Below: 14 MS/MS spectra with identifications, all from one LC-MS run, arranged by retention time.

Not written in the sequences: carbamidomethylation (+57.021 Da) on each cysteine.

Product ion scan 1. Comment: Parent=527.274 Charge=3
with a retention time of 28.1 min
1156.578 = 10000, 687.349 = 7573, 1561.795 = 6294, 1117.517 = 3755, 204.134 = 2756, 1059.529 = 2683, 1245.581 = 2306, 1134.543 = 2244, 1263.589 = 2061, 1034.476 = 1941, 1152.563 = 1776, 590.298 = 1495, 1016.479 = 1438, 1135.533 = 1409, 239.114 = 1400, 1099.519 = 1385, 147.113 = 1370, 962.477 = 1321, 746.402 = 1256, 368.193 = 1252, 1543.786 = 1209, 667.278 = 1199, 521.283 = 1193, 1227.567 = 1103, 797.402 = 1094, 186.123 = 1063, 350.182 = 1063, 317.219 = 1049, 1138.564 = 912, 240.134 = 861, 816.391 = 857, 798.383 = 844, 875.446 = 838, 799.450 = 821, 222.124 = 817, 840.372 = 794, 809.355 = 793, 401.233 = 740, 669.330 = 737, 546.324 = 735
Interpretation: HTGKPPSEAETQIGK
Estimated confidence: very high, 99%
Molecular formula: C67H110N20O24
Explained intensity: 52%
Cleavages seen: 11 of 14
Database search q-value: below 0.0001
Annotation: y1 (147.113); y2-H2O (186.123); y2 (204.134); b2 (239.114); y3 (317.219); b5 (521.283); y5 (546.324); y7 (746.402); b8-H2O (816.391); y8 (875.446); y9 (962.477); b10-H2O (1016.479); y10 (1059.529); b11-H2O (1117.517); b11 (1135.533); y11-H2O (1138.564); y11 (1156.578); b12-H2O (1245.581); b12 (1263.589)

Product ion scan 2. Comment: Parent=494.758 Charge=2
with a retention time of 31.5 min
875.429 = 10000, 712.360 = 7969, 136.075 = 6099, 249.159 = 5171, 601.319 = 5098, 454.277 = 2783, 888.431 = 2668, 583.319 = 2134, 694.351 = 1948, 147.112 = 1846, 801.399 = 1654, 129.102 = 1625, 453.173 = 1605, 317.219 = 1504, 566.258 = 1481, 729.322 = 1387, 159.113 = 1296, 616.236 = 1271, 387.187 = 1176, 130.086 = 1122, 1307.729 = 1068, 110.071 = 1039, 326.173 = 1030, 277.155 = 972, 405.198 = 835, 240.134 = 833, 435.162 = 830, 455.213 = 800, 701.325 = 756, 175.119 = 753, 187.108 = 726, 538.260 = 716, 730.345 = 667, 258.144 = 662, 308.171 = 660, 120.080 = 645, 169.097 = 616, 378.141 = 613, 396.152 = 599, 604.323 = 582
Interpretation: LYEEHGIK
Estimated confidence: very high, 99%
Molecular formula: C45H69N11O14
Explained intensity: 66%
Cleavages seen: 7 of 7
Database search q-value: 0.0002
Annotation: imm H (110.071); y1-H2O (129.102); y1-NH3 (130.086); imm Y (136.075); y1 (147.112); a2 (249.159); b2 (277.155); HGI internal (308.171); y3 (317.219); EEH-H2O internal (378.141); EEH internal (396.152); EEHG internal (453.173); y4 (454.277); y5 (583.319); y6-H2O (694.351); a6 (701.325); y6 (712.360); b6 (729.322); y7 (875.429)

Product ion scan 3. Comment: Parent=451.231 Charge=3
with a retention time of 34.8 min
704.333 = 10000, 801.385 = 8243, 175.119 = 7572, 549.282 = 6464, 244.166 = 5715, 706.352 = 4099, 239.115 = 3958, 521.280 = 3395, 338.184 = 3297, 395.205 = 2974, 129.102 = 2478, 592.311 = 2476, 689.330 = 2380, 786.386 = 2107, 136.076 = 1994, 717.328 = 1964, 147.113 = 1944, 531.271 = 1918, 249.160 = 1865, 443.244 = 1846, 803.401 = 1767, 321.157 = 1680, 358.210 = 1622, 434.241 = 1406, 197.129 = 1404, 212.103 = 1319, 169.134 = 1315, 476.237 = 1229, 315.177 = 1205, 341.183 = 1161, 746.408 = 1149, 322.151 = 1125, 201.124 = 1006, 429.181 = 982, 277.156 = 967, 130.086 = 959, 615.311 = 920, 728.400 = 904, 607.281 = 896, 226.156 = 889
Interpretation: THVGPGPNAYNPK
Estimated confidence: very high, 99%
Molecular formula: C60H90N18O18
Explained intensity: 49%
Cleavages seen: 9 of 12
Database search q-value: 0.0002
Annotation: y1-H2O (129.102); y1-NH3 (130.086); imm Y (136.076); y1 (147.113); PN internal (212.103); y2-H2O (226.156); b2 (239.115); y2 (244.166); b3 (338.184); y3-NH3 (341.183); y3 (358.210); b4 (395.205); b6-H2O (531.271); b6 (549.282); y5 (592.311); y6-NH3 (689.330); y6 (706.352); y7-NH3 (786.386); y7 (803.401)

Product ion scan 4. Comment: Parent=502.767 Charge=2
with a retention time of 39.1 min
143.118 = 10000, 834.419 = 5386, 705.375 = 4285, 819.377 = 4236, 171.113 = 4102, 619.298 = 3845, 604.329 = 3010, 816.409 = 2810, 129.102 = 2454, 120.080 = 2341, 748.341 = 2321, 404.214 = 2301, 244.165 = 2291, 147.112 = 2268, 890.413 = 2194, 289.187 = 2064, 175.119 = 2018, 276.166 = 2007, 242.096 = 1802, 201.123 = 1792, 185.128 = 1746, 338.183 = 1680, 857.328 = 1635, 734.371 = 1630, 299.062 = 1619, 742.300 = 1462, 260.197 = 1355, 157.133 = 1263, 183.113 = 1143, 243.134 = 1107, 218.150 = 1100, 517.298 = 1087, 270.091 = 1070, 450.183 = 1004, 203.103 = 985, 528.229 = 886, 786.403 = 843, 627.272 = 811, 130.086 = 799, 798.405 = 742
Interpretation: AVETSLDAAK
Estimated confidence: very high, 99%
Molecular formula: C42H73N11O17
Explained intensity: 50%
Cleavages seen: 8 of 9
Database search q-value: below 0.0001
Annotation: y1-H2O (129.102); y1-NH3 (130.086); a2 (143.118); y1 (147.112); b2 (171.113); y2-NH3 (201.123); y2 (218.150); y3 (289.187); y4 (404.214); y5 (517.298); y6 (604.329); y7 (705.375); y8-H2O (816.409); y8 (834.419)
Probable co-eluting peptide: LAAEGINCR (2+, m/z 502.25): y1 (175.119); b2 (185.128); y5 (619.298); y6 (748.341); y7 (819.377); y8 (890.413)

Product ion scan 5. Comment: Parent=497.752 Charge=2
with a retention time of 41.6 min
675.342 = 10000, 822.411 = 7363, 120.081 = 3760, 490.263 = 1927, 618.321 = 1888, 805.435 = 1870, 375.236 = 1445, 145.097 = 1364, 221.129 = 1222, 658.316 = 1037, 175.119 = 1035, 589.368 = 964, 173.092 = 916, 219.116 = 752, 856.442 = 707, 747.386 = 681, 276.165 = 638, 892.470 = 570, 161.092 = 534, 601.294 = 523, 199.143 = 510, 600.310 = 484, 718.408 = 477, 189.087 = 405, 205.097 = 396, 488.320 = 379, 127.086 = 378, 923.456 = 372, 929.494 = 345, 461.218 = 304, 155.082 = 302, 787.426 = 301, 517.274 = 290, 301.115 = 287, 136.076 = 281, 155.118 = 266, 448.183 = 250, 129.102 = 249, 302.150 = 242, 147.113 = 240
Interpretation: ATFGQDVTR
Estimated confidence: very high, 99%
Molecular formula: C42H67N13O15
Explained intensity: 74%
Cleavages seen: 8 of 8
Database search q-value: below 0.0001
Annotation: imm F (120.081); a2 (145.097); b2-H2O (155.082); b2 (173.092); y1 (175.119); FG internal (205.097); y2 (276.165); GQD internal (301.115); b3-H2O (302.150); y3 (375.236); FGQD internal (448.183); y4 (490.263); y5-H2O (600.310); y5-NH3 (601.294); y5 (618.321); y6-NH3 (658.316); y6 (675.342); y7 (822.411); y8 (923.456)
Probable co-eluting peptide: TSSETSLIR (2+, m/z 497.26): b2 (189.087); y4 (488.320); y5 (589.368); y6 (718.408); y8 (892.470)

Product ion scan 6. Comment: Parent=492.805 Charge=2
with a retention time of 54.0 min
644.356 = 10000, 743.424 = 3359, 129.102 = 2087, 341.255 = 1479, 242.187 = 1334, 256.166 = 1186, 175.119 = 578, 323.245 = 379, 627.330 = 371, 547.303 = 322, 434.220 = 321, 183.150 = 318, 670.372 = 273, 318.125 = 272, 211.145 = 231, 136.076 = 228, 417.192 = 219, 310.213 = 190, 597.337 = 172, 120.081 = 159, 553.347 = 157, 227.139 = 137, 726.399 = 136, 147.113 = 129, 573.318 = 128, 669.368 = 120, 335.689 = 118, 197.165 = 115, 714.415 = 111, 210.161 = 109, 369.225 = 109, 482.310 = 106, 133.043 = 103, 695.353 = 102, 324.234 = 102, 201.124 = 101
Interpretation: LKVPIVCR
Estimated confidence: very high, 99%
Molecular formula: C44H81N13O10S
Explained intensity: 76%
Cleavages seen: 5 of 7
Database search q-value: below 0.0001
Annotation: imm C(cam) (133.043); y1 (175.119); b4-NH3²⁺ (211.145); b2 (242.187); VPI internal (310.213); y2-NH3 (318.125); b3-H2O (323.245); b3 (341.255); y3-NH3 (417.192); y3 (434.220); y4 (547.303); y5-NH3 (627.330); y5 (644.356); y6-NH3 (726.399); y6 (743.424)

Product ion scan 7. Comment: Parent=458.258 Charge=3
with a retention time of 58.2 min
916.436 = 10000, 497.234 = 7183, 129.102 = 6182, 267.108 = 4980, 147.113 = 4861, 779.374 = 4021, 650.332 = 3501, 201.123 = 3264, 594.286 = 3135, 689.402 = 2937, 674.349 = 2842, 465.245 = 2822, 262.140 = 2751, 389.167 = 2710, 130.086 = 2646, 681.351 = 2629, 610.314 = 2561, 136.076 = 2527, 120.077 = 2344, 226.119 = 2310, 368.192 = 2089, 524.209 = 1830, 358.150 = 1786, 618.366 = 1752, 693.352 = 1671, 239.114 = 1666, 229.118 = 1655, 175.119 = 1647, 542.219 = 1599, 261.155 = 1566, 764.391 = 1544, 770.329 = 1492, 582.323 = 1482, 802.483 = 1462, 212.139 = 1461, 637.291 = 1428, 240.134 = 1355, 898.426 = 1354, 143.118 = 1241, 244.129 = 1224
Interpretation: VEGGVEIAFKPAR
Estimated confidence: high, 90%
Molecular formula: C62H101N17O18
Explained intensity: 14%
Cleavages seen: 5 of 12
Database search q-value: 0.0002
Annotation: imm F (120.077); y1 (175.119); a2 (201.123); b2 (229.118); y5 (618.366); y6 (689.402); y7 (802.483)
Probable co-eluting peptide: HETSSLDK (2+, m/z 458.72): y1 (147.113); b2 (267.108); b5 (542.219); y6 (650.332); b7 (770.329); y7 (779.374)

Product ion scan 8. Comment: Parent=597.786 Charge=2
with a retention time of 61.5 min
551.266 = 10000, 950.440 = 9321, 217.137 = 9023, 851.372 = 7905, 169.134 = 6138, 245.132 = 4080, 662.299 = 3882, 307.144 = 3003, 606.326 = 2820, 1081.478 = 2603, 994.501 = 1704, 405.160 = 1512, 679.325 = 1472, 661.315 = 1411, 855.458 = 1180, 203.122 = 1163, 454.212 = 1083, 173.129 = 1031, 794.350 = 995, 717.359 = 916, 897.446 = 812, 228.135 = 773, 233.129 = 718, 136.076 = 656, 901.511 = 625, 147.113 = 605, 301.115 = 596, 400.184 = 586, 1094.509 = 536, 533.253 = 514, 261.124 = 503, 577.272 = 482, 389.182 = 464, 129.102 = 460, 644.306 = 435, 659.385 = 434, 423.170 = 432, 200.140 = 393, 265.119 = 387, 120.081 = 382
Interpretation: IMVGDQPFCK
Estimated confidence: very high, 99%
Molecular formula: C52H83N13O15S2
Explained intensity: 71%
Cleavages seen: 9 of 9
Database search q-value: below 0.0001
Annotation: imm F (120.081); y1-H2O (129.102); y1 (147.113); a2 (217.137); b2 (245.132); GDQ internal (301.115); y2 (307.144); VGDQ internal (400.184); PFC internal (405.160); y3 (454.212); y4-H2O (533.253); y4 (551.266); b6 (644.306); y5-NH3 (662.299); y5 (679.325); y6 (794.350); y7 (851.372); y8 (950.440); y9 (1081.478)

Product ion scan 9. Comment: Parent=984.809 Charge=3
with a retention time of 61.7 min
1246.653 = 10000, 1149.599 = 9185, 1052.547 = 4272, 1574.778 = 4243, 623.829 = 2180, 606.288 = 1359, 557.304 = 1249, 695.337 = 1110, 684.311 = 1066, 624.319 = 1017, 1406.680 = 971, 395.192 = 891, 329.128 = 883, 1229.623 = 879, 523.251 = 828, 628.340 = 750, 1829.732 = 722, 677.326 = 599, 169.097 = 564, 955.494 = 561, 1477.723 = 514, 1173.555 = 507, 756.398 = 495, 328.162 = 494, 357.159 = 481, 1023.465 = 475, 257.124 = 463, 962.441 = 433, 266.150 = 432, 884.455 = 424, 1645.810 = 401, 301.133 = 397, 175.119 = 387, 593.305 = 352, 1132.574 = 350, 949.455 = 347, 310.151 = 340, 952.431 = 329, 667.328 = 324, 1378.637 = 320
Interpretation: QGAAPVCPPAEQTAPACPPPAQQAPVGER
Estimated confidence: very high, 99%
Molecular formula: C125H198N38O41S2
Explained intensity: 88%
Cleavages seen: 17 of 28
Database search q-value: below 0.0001
Annotation: AP internal (169.097); y1 (175.119); b3 (257.124); PPA internal (266.150); b4-H2O (310.151); b4 (328.162); PAC internal (329.128); PVC internal (357.159); PPAE internal (395.192); PPAEQ internal (523.251); y5 (557.304); PPAQQA internal (593.305); y12²⁺ (623.829); y6 (628.340); b7 (684.311); y13-NH3²⁺ (695.337); y7 (756.398); y8 (884.455); b10 (949.455); y9 (955.494); y10 (1052.547); y11-NH3 (1132.574); y11 (1149.599); y12-NH3 (1229.623); y12 (1246.653); b14 (1378.637); y13 (1406.680); y14 (1477.723); y15 (1574.778); y16 (1645.810)

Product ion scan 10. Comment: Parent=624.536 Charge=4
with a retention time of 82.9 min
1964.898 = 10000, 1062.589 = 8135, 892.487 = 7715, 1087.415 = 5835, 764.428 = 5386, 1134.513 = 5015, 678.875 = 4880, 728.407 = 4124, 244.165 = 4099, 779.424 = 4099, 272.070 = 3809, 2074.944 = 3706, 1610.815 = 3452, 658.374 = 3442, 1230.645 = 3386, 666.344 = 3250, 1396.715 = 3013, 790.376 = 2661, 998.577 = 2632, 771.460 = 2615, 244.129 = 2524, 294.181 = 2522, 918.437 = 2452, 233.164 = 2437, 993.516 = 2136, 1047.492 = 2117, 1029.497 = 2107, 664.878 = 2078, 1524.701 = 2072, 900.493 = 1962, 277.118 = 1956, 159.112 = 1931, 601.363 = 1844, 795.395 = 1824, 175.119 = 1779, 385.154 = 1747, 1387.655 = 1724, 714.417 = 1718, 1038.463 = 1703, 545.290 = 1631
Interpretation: ECLQPEVDHSFCDVLDKEFK
Estimated confidence: high, 90%
Molecular formula: C108H163N27O37S2
Explained intensity: 28%
Cleavages seen: 7 of 19
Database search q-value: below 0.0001
Annotation: b2-H2O (272.070); y2 (294.181); b3-H2O (385.154); y5 (666.344); y6 (779.424); y8 (993.516); y17-NH3²⁺ (1038.463); y11 (1387.655); y12 (1524.701); y16 (1964.898); y17-H2O (2074.944)
Probable co-eluting peptide: SVGIQYLEAIR (2+, m/z 624.85): y1 (175.119); b3 (244.129); y5 (601.363); y6 (764.428); y7 (892.487); y9 (1062.589)

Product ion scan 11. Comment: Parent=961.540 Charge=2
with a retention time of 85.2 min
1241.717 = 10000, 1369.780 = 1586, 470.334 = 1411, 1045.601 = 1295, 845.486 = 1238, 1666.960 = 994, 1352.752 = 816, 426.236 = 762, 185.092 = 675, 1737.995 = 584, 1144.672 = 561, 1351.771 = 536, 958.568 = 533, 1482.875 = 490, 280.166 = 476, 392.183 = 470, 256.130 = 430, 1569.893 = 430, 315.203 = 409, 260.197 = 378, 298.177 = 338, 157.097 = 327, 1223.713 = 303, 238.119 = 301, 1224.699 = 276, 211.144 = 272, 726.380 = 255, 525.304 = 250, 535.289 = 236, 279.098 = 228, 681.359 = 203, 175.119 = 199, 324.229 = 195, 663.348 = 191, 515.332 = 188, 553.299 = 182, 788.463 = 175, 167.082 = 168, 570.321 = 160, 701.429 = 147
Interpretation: SPAPSLQPVSIGSSVGVIAR
Estimated confidence: very high, 99%
Molecular formula: C84H144N24O27
Explained intensity: 87%
Cleavages seen: 14 of 19
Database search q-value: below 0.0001
Annotation: a2 (157.097); b2-H2O (167.082); y1 (175.119); b2 (185.092); b3-H2O (238.119); b3 (256.130); PSL-H2O internal (280.166); PSL internal (298.177); PSLQ internal (426.236); y5 (515.332); a6 (525.304); b6-H2O (535.289); b6 (553.299); b7-H2O (663.348); b7 (681.359); y7 (701.429); y8 (788.463); y9 (845.486); y10 (958.568); y11 (1045.601); y12 (1144.672); y13-H2O (1223.713); y13-NH3 (1224.699); y13 (1241.717); y14-H2O (1351.771); y14-NH3 (1352.752); y14 (1369.780); y15 (1482.875); y16 (1569.893); y17 (1666.960); y18 (1737.995)

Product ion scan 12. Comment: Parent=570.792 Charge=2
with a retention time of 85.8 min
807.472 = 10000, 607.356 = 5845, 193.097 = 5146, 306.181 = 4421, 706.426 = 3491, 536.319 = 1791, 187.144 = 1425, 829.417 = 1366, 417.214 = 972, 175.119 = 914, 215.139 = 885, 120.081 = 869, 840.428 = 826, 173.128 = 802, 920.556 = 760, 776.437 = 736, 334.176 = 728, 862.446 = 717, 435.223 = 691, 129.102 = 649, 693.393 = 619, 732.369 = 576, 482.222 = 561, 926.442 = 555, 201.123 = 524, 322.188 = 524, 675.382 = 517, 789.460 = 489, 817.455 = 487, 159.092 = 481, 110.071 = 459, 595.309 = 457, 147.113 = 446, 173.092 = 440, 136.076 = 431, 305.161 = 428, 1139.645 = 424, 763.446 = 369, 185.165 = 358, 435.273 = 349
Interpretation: TIAFWLM(+15.99)DK
Estimated confidence: high, 90%
Molecular formula: C54H81N11O14S
Explained intensity: 11%
Cleavages seen: 2 of 8
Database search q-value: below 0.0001
Annotation: imm F (120.081); y1-H2O (129.102); y1 (147.113); imm W (159.092); a2 (187.144); b2 (215.139); y7-CH4SO (862.446); y7 (926.442)
Probable co-eluting peptide: LLHESLM(+15.99)LVTALNPHIGYDK (4+, m/z 570.81): y4 (482.222); y5 (595.309); b6 (693.393); y6 (732.369); y7 (829.417); b7 (840.428)

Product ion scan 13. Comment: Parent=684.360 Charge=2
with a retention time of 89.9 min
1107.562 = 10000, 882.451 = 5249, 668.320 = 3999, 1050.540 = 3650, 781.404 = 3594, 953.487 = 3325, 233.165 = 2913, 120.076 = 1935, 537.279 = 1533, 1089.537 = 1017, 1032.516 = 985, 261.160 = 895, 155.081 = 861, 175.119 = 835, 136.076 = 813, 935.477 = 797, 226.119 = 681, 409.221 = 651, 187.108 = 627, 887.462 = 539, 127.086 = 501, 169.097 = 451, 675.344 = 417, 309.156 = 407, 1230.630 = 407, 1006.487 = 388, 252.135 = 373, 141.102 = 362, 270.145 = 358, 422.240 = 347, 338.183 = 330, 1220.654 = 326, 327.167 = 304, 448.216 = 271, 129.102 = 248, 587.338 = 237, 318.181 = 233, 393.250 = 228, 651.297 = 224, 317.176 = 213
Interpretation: FLGPATLMQAYR
Estimated confidence: very high, 99%
Molecular formula: C63H98N16O16S
Explained intensity: 84%
Cleavages seen: 11 of 11
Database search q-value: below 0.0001
Annotation: GP-CO internal (127.086); imm Y (136.076); PA-CO internal (141.102); GP internal (155.081); PA internal (169.097); y1 (175.119); GPA internal (226.119); a2 (233.165); PAT-H2O internal (252.135); b2 (261.160); PAT internal (270.145); b3 (318.181); GPAT internal (327.167); y2 (338.183); y3 (409.221); y4 (537.279); y5-NH3 (651.297); y5 (668.320); y6 (781.404); y7 (882.451); y8-H2O (935.477); y8 (953.487); y9 (1050.540); y10 (1107.562); y11 (1220.654)

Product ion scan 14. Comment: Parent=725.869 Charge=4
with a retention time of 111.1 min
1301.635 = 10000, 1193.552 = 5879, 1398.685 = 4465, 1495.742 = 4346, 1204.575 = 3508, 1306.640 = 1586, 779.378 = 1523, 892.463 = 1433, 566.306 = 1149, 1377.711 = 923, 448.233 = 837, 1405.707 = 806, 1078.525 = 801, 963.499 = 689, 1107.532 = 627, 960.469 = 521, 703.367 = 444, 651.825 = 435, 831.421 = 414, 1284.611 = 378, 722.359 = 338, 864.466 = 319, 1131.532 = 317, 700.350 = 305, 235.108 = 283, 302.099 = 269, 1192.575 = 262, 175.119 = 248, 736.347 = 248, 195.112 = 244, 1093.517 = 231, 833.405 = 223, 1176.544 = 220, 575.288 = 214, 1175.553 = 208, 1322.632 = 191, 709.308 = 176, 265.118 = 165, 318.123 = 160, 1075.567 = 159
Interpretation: RPSFSFGLADDLVPPPPFEQHPFFR
Estimated confidence: very high, 99%
Molecular formula: C139H194N34O35
Explained intensity: 91%
Cleavages seen: 18 of 24
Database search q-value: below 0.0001
Annotation: y1 (175.119); PP internal (195.112); SF internal (235.108); ADD internal (302.099); y4 (566.306); b5 (575.288); y5 (703.367); b6 (722.359); b7 (779.378); y6 (831.421); a8 (864.466); b8 (892.463); y7 (960.469); b9 (963.499); b10 (1078.525); y8 (1107.532); b11-H2O (1175.553); b11 (1193.552); y9 (1204.575); y10-NH3 (1284.611); y10 (1301.635); b12 (1306.640); a13 (1377.711); y11 (1398.685); b13 (1405.707); y12 (1495.742)

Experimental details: The enzyme used for digestion was trypsin. The peptides were measured on Orbitrap Fusion Lumos.